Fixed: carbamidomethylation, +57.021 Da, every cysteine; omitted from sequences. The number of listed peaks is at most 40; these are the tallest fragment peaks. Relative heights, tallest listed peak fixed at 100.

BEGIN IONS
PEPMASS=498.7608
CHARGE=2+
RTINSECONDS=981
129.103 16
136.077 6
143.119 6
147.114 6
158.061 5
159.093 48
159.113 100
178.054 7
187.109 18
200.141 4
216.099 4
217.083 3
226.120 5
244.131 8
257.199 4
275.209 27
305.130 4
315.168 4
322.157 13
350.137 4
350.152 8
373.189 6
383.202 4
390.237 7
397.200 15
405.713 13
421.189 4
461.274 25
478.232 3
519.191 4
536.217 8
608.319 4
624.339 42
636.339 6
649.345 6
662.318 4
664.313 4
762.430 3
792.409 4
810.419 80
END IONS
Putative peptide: SVWYADKK
Estimated confidence: very high, 99%
Other possibilities: n/a
Modifications: none; Molecular formula: C47H69N11O13; Monoisotopic mass: 995.5076 Da; Mass error: -0.6 ppm; Matched intensity: 86%; Backbone bonds with an ion: 6 of 7; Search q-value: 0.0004; From protein: Small ribosomal subunit protein uS3 (rpsC, Q1Q151); Location: 20-27; Organism: Kuenenia stuttgartiensis; Precursor neutral mass: 995.507 Da
Peak assignments: y1-18 = 129.103 | immonium Y = 136.077 | y1 = 147.114 | immonium W = 159.093 | a2 = 159.113 | b2 = 187.109 | internal-DK = 244.131 | y2-18 = 257.199 | y2 = 275.209 | internal-ADK = 315.168 | internal-WY-28 = 322.157 | internal-YAD = 350.137 | internal-WY = 350.152 | b3 = 373.189 | y3 = 390.237 | y6-17^2 = 397.200 | y6^2 = 405.713 | internal-WYA = 421.189 | y4 = 461.274 | internal-YADK = 478.232 | internal-WYAD = 536.217 | y5 = 624.339 | y6-18 = 792.409 | y6 = 810.419

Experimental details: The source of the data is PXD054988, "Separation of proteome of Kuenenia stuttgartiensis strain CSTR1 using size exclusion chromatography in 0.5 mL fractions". Biological source: Candidatus Kuenenia stuttgartensis. French press lysis, SEC (Superdex 200, 100 mM ammonium bicarbonate), GAPDH internal standard, DTT/IAA, trypsin digestion, C18 desalting, nano-LC-MS/MS on Orbitrap Fusion, 60 min gradient. Sample details: run type: fraction series; strain: CSTR1; material: cell extract; extract: size exclusion fraction F4 (0.5 mL); fraction: F4. Protease for the digest: trypsin. Setup: Orbitrap Fusion, HCD.